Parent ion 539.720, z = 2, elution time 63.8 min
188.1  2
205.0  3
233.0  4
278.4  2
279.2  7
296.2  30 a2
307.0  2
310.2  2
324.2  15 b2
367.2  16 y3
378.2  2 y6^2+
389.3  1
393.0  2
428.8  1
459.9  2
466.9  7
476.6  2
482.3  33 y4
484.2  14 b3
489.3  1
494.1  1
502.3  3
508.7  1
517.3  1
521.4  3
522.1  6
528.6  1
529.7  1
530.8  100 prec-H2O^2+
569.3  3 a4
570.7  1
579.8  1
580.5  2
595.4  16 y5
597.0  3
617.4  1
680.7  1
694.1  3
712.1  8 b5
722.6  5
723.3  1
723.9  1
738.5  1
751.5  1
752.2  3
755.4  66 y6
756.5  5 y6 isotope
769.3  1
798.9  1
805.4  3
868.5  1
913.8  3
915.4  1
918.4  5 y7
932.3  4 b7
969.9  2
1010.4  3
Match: C[Carbamidomethyl]YC[Carbamidomethyl]IDGYK
Conf.: 99%
Chemical formula: C46H67N11O15S2; Backbone bonds with an ion: 6 of 7; Organism: Trichonephila clavipes; Precursor neutral mass: 1077.425 Da

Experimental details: The sample was obtained from Trichonephila clavipes. Peptides were generated by digestion with trypsin. These spectra were measured on LTQ Orbitrap. Fragments were measured at unit resolution, so match them within 0.5 m/z.